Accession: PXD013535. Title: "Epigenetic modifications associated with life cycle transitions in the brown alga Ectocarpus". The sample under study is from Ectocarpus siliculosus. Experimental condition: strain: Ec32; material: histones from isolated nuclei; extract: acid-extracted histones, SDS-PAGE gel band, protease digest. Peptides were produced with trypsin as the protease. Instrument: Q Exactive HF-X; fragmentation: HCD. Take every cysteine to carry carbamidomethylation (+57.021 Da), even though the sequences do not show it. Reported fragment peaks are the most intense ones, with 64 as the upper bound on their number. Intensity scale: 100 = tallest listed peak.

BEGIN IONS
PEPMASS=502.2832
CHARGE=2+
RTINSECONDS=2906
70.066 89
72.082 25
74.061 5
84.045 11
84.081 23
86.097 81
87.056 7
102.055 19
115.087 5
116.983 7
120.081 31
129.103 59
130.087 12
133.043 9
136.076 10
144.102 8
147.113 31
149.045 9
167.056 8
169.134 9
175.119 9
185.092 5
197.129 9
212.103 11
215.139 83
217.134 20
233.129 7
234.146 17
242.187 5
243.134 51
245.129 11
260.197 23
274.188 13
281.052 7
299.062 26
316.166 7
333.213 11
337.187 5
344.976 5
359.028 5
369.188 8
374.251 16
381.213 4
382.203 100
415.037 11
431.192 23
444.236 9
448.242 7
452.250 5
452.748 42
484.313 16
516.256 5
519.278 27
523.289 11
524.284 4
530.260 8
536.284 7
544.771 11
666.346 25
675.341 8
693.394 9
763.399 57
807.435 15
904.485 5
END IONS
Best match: VPNGLAAFSK
Match probability: 99%
Other candidates: -
Modified residues: none | Elemental formula: C46H74N12O13 | Matched intensity: 41% | Bonds covered: 8 of 9 | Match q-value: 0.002 | Species: Ectocarpus siliculosus | Precursor neutral mass: 1002.552 Da
Peaks accounted for:
70.066 → imm(P)
86.097 → imm(L/I)
129.103 → y(1)-H2O
452.748 → y(9)²⁺
147.113 → y(1)
120.081 → imm(F)
72.082 → imm(V)
84.081 → imm(K-NH3)
234.146 → y(2)
807.435 → y(8)
130.087 → y(1)-NH3
523.289 → y(5)
169.134 → a(2)
444.236 → y(9)-NH3²⁺
693.394 → y(7)
197.129 → b(2)
87.056 → imm(N)
452.250 → y(4)
904.485 → y(9)
381.213 → y(3)
524.284 → int. PNGLAA